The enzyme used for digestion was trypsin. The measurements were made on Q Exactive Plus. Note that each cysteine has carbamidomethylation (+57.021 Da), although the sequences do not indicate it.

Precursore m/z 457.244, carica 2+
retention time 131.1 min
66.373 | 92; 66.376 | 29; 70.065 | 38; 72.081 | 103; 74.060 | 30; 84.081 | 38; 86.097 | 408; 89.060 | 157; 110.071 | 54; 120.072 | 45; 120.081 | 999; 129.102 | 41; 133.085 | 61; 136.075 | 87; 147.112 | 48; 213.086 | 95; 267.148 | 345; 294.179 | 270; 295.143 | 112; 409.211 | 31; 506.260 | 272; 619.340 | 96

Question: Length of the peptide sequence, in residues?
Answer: It contains 7 residues.

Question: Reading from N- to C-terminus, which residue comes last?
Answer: Lysine, symbol K.

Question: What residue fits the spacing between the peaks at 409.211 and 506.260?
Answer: Spacing 97.049 -> proline (P), residue mass 97.053.

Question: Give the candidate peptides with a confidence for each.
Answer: FFLPDFK
Conf.: 99%
Runners-up: none

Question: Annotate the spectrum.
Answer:
120.081	imm F
86.097	imm L/I
267.148	a2
506.260	y4
294.179	y2
295.143	b2
619.340	y5
213.086	internal PD
147.112	y1
129.102	y1-H2O
70.065	imm P
84.081	imm K-NH3
409.211	y3